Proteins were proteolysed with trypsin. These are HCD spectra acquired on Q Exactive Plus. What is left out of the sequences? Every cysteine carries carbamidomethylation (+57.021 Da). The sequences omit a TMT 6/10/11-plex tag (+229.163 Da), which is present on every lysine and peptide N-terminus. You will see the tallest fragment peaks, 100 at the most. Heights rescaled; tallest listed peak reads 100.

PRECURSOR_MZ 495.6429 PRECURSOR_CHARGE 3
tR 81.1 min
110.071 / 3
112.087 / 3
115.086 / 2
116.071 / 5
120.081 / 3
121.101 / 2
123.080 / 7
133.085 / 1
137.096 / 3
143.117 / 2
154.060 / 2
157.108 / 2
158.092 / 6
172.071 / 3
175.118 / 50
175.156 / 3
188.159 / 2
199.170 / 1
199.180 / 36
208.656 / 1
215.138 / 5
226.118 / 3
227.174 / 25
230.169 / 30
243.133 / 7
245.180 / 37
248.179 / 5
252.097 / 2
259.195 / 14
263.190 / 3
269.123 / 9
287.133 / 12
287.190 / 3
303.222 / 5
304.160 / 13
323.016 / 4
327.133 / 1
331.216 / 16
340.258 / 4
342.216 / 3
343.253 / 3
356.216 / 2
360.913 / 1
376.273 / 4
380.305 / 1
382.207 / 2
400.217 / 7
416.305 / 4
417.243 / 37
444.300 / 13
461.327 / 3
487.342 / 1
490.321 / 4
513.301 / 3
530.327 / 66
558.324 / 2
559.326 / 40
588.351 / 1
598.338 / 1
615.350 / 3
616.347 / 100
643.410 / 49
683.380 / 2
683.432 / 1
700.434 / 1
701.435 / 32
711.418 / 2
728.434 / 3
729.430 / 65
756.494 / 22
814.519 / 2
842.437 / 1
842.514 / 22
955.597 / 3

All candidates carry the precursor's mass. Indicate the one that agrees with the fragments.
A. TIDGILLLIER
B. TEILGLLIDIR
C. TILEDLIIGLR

A (TIDGILLLIER).

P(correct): 0.99
Assignments:
175.118 → y1
304.160 → y2
417.243 → y3
530.327 → y4
643.410 → y5
756.494 → y6
331.216 → b1
444.300 → b2
559.326 → b3
616.347 → b4
729.430 → b5
842.514 → b6
955.597 → b7
157.108 → y1-H2O
158.092 → y1-NH3
287.133 → y2-NH3
400.217 → y3-NH3
513.301 → y4-NH3
598.338 → b4-H2O
711.418 → b5-H2O
303.222 → a1
416.305 → a2
588.351 → a4
701.435 → a5
814.519 → a6
199.180 → IL-CO internal
215.138 → IE-CO internal
227.174 → IL internal
243.133 → IE internal
340.258 → ILL internal
356.216 → LIE internal
112.087 → immonium R-NH3
230.169 → cleaved tag